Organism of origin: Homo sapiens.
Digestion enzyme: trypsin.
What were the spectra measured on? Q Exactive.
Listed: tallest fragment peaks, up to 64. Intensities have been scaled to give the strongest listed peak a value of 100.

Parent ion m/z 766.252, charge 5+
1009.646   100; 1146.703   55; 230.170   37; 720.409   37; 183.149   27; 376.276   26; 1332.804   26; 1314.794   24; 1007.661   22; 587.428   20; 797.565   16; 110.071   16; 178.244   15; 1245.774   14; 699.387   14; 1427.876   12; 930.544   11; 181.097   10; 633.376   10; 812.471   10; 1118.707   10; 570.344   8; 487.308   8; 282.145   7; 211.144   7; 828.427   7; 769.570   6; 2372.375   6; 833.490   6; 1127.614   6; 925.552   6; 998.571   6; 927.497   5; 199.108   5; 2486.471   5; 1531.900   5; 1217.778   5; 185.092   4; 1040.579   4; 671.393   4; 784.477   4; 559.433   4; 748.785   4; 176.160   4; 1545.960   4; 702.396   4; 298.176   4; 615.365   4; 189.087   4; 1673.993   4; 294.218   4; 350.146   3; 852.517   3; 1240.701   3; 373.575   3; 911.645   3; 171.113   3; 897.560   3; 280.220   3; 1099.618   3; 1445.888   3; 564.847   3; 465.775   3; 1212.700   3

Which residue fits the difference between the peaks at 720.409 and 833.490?
Between the peaks lies a gap of 113.081, matching leucine or isoleucine (L/I), for which the residue mass is 113.084.

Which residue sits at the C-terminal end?
K, lysine.

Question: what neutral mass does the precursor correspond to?
From (m/z − 1.00728) × 5 we get 3826.224 Da.

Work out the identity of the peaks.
{"imm H": 110.071, "int PT-CO": 171.113, "int PT-H2O": 181.097, "int PL-CO": 183.149, "int PT": 199.108, "int PL": 211.144, "whole tag": 230.170, "b1++": 294.218, "int PIS": 298.176, "int PDH": 350.146, "y1+": 376.276, "y6++": 465.775, "y2-NH3+": 487.308, "a1+": 559.433, "b6-H2O++": 564.847, "int PK[TMT6plex]D": 570.344, "b1+": 587.428, "y3-H2O+": 615.365, "y3+": 633.376, "int EPK[TMT6plex]D": 699.387, "y4-H2O+": 702.396, "y4+": 720.409, "a3+": 769.570, "b3+": 797.565, "int PK[TMT6plex]DEI": 812.471, "y5+": 833.490, "int PK[TMT6plex]DEIL": 925.552, "y6+": 930.544, "b5+": 1009.646, "a6+": 1118.707, "b6+": 1146.703, "a7+": 1217.778, "b7+": 1245.774, "b8-H2O+": 1314.794, "b8+": 1332.804, "b9-H2O+": 1427.876, "b9+": 1445.888, "b11+": 1673.993, "b15+": 2372.375}

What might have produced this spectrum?
[TMT6plex]-K[TMT6plex]PLPDHVSIVEPK[TMT6plex]DEILPTTPISEQK[TMT6plex] (prob. 0.99)

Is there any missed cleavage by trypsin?
After K13; 1 in total.

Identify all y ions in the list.
y1, y3, y4, y5 and y6.